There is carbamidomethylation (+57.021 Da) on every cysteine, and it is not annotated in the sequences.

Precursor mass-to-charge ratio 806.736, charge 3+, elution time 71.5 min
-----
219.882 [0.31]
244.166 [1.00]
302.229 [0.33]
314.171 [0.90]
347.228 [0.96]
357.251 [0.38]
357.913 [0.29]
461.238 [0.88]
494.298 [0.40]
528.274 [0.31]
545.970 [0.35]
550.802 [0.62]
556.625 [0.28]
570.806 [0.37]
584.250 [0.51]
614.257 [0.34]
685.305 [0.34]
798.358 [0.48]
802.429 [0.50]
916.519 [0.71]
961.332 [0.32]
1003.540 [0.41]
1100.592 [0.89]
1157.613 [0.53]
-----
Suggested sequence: ASGSGGGSAALGPSGFGPSGGSGTK(+72.02)LPK
Probability correct: 40%
Identified fragments: 244.17 is y2+; 357.25 is y3+; 550.80 is y11++; 570.81 is y12-NH3++; 614.26 is b9-H2O+; 916.52 is y9+; 1003.54 is y10+; 1100.59 is y11+; 1157.61 is y12+

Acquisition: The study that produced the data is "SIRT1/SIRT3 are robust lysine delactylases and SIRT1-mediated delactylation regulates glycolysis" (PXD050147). Material from Homo sapiens was analysed. The sample: strain: HepG2; material: cells; health: hepatoblastoma; genotype: SIRT1 knockout; extract: lysine lactylation peptide enrichment (pan anti-Kla). The protease here was trypsin. Fragmentation: HCD; instrument: Q Exactive HF.